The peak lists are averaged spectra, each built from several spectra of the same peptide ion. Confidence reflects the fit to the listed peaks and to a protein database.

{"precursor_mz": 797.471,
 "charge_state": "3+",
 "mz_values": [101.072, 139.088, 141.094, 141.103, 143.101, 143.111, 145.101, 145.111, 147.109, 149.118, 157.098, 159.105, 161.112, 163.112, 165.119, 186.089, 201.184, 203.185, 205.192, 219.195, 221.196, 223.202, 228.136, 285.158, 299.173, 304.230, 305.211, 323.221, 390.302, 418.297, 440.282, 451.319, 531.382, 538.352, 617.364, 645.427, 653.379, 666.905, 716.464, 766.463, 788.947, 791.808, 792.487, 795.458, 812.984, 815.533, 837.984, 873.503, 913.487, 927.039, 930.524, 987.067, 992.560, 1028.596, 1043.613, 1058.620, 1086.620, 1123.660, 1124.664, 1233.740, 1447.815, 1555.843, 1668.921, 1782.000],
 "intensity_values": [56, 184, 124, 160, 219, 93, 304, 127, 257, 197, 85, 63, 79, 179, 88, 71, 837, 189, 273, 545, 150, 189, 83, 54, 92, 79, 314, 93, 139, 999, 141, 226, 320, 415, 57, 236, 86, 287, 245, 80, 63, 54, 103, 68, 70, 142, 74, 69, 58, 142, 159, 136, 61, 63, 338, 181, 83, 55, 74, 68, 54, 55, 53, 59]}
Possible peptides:
1. [iTRAQ8plex]-LLNATPNGVIRNSDVAK[iTRAQ8plex]	0.90
Modifications: an iTRAQ 8-plex tag on the N-terminus and an iTRAQ 8-plex tag on K17
Monoisotopic mass: 2389.3903 Da
Matched intensity: 31%
Backbone bonds with an ion: 7 of 16
Protein match: Cytosol non-specific dipeptidase (pepD, P15288)
Stretches of unproven order: T5-N7, V9-A16
Ions assigned:
m/z 451.319: y1+
m/z 653.379: y9++
m/z 837.984: y13++
m/z 873.503: y14++
m/z 930.524: y15++
m/z 987.067: y16++
m/z 418.297: b1+
m/z 531.382: b2+
m/z 645.427: b3+
m/z 716.464: b4+
m/z 1028.596: b7+
m/z 1555.843: y12-H2O+
m/z 390.302: a1+
m/z 791.808: prec-NH3+++
m/z 299.173: internal-LNA
m/z 305.211: cleaved tag

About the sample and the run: Origin (species): Escherichia coli. The data were collected using HCD fragmentation.